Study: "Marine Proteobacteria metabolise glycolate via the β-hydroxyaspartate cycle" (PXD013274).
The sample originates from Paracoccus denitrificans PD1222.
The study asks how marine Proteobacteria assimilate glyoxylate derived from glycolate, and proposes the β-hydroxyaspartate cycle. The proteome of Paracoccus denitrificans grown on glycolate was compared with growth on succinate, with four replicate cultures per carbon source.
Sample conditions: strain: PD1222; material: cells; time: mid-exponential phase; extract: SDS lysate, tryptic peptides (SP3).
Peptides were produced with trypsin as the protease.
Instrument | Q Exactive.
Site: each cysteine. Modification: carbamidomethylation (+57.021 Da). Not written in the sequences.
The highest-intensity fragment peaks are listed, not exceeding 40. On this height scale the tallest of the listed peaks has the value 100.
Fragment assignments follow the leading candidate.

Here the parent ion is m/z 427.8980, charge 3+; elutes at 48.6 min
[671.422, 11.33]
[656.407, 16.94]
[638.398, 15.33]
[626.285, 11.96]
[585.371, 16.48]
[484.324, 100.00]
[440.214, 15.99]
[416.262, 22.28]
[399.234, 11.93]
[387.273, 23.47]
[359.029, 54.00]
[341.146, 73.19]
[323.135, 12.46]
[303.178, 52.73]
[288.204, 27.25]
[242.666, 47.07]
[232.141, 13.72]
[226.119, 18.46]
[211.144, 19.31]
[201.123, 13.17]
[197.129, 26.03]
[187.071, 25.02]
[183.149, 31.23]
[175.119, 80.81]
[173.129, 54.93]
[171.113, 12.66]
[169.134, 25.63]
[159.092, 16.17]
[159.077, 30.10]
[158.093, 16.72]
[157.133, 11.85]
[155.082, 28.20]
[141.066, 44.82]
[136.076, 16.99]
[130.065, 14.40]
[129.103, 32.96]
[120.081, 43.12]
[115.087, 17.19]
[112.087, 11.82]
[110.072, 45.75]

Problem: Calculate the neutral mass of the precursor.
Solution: 1280.672 Da, from (m/z − 1.00728) × 3.

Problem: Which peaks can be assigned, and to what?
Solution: 175.12 [y1 +R], 288.20 [y2 +L], 387.27 [y3 +V], 484.32 [y4 +P], 242.67 [y4(2+)], 585.37 [y5 +T], 656.41 [y6 +A], 187.07 [b2 +AD], 341.15 [b4 +PG], 626.29 [b7 +ADV], 158.09 [y1-NH3], 638.40 [y6-H2O], 323.14 [b4-H2O], 159.08 [a2], 155.08 [internal-PG], 169.13 [internal-PV-CO], 171.11 [internal-VA], 197.13 [internal-PV], 226.12 [internal-PGA], 440.21 [internal-PGADV], 112.09 [R-NH3 immonium]

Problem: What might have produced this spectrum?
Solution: ADPGADVATPVLR
Estimated probability: 99%

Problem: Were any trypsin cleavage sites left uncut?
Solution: None were missed.